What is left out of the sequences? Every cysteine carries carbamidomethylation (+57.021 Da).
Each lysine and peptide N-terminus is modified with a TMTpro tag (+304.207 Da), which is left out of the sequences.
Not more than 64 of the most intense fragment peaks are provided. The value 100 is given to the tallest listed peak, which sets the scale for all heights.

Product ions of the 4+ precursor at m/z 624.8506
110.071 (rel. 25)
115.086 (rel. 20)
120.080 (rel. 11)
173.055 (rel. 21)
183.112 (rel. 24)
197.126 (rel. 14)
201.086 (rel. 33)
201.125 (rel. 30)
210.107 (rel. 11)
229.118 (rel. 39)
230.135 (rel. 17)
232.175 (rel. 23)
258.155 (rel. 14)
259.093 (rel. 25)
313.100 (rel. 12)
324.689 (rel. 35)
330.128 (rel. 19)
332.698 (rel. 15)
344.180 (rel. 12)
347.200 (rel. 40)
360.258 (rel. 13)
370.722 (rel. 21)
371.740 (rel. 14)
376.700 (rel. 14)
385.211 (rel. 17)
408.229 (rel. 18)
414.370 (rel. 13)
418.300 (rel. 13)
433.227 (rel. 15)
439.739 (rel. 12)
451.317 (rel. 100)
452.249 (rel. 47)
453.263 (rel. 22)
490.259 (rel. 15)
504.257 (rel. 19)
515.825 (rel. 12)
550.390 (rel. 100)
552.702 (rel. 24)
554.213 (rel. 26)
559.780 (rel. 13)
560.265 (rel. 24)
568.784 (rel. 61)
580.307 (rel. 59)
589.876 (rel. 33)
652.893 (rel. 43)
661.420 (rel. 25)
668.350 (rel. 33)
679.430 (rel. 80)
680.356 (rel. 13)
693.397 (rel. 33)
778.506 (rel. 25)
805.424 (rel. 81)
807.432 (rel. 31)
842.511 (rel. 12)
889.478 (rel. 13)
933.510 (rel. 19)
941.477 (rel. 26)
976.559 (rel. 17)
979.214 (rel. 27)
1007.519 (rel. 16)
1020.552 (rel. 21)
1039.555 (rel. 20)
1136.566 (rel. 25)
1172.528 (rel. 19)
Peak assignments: 451.317 is y1 +K, 550.390 is y2 +V, 679.430 is y3 +E, 778.506 is y4 +V, 452.249 is b1 +M(+15.99), 580.307 is b2 +Q, 693.397 is b3 +I, 807.432 is b4 +N, 1007.519 is b6 +AE, 1136.566 is b7 +E, 661.420 is y3-H2O, 330.128 is int AEE, 385.211 is int VGDL
Best match: M(+15.99)QINAEEVVVGDLVEVK (confidence 0.99)
Modifications: oxidation on M1
Monoisotopic mass: 2495.3802 Da
Explained intensity: 34%
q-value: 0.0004

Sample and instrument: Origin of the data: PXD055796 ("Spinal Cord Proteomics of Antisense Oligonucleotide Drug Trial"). The analysed material came from Homo sapiens. Peptides were produced with trypsin as the protease. Run on Orbitrap Astral, fragmented with HCD.